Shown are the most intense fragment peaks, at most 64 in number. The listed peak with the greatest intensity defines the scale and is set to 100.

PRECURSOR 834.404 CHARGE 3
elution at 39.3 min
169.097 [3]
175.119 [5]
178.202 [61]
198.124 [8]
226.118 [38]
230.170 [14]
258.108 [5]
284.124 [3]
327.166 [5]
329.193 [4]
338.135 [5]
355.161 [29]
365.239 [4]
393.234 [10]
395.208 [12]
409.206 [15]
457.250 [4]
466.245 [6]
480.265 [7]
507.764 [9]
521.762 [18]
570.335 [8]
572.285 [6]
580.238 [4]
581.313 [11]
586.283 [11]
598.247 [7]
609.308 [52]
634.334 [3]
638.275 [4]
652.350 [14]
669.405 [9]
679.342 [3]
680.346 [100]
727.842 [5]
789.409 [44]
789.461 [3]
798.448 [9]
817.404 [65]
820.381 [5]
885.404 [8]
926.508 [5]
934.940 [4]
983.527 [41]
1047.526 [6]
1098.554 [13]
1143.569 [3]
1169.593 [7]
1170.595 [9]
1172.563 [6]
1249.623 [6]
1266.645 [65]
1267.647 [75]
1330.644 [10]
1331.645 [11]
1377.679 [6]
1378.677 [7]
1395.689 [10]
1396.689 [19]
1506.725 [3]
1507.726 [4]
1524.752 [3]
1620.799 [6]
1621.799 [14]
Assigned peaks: 175.119 [y1] | 230.170 [intact tag] | 284.124 [PAD internal] | 329.193 [y3-CH4SO] | 355.161 [PQE internal] | 365.239 [a1] | 393.234 [b1] | 409.206 [b5++] | 457.250 [y4-CH4SO] | 480.265 [b2] | 521.762 [b7++] | 570.335 [y5-CH4SO] | 581.313 [a3] | 586.283 [b8++] | 598.247 [PADGQE internal] | 609.308 [b3] | 634.334 [y5] | 638.275 [PQEPAD internal] | 652.350 [a4] | 669.405 [y6-CH4SO] | 680.346 [b4] | 727.842 [b11++] | 789.409 [a5] | 798.448 [y7-CH4SO] | 817.404 [b5] | 820.381 [b13++] | 926.508 [y8-CH4SO] | 983.527 [y9-CH4SO] | 1047.526 [y9] | 1098.554 [y10-CH4SO] | 1169.593 [y11-CH4SO] | 1170.595 [y11-CH4SO 13C] | 1266.645 [y12-CH4SO] | 1267.647 [y12-CH4SO 13C] | 1330.644 [y12] | 1331.645 [y12 13C] | 1395.689 [y13-CH4SO] | 1620.799 [y15-CH4SO]
Candidates, best first:
- [TMT6plex]-YSEAHPQEPADGQEVLQAM[Oxidation]R: 99%
Mods: a TMT 6/10/11-plex tag on the N-terminus and oxidation on M19
Formula: C103[13C]4H166N29[15N]O37S
Share of listed intensity explained: 74%
Bond coverage: 11 of 19
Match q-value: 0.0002
Neutral mass: 2500.190 Da

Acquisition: The sample derives from Mus musculus. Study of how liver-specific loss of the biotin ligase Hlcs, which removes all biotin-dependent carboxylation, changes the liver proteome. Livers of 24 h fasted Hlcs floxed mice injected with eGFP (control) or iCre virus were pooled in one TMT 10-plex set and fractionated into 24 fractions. The digestion used trypsin. Fragmentation by HCD; spectra measured on Orbitrap Fusion Lumos.